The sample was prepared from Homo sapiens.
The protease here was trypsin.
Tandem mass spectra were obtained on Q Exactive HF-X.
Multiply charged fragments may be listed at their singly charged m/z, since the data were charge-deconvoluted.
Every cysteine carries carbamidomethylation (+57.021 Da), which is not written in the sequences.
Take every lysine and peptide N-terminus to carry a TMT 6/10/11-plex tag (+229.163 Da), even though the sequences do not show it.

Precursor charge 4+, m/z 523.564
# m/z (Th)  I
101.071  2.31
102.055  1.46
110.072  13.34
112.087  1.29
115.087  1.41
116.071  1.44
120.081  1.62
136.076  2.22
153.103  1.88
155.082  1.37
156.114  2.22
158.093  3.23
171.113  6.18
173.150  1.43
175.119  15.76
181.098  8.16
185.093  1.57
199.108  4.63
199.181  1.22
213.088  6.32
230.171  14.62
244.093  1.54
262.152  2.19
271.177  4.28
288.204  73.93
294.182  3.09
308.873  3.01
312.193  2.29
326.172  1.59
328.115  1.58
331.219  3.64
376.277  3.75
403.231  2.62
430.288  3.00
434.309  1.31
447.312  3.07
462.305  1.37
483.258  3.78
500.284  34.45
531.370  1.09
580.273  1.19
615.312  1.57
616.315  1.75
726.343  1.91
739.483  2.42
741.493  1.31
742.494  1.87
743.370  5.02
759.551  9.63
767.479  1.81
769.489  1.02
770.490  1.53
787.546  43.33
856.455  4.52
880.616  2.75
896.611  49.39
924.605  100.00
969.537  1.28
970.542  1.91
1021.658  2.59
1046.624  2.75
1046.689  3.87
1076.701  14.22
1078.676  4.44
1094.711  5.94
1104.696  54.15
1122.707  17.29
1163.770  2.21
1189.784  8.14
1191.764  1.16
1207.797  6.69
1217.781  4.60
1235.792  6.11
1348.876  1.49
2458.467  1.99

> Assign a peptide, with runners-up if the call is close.
TVKHPTLLQDPDLR - 0.99

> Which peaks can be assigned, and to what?
924.605 = b4 | 288.204 = y2 | 1104.696 = b6-H2O | 896.611 = a4 | 787.546 = b3 | 500.284 = y4 | 1122.707 = b6 | 175.119 = y1 | 230.171 = whole tag | 110.072 = Imm-H | 759.551 = a3 | 181.098 = int(PT-H2O) | 1207.797 = a7 | 213.088 = int(DP) | 171.113 = int(PT-CO) | 1235.792 = b7 | 1094.711 = a6 | 743.370 = y6 | 199.108 = int(PT) | 1217.781 = b7-H2O | 856.455 = y7 | 271.177 = y2-NH3 | 483.258 = y4-NH3 | 331.219 = b1 | 158.093 = y1-NH3 | 294.182 = int(PTL-H2O) | 308.873 = b4+++ | 430.288 = b2 | 403.231 = y3 | 1021.658 = b5 | 101.071 = Imm-Q | 312.193 = int(PTL) | 726.343 = y6-NH3 | 326.172 = int(PDL) | 328.115 = int(DPD) | 185.093 = int(DP-CO) | 615.312 = y5 | 244.093 = int(QD) | 1348.876 = b8 | 112.087 = Imm-R-NH3 | 969.537 = y8

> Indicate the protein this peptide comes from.
Sorting nexin-2 (SNX2, O60749), residues 246 to 259.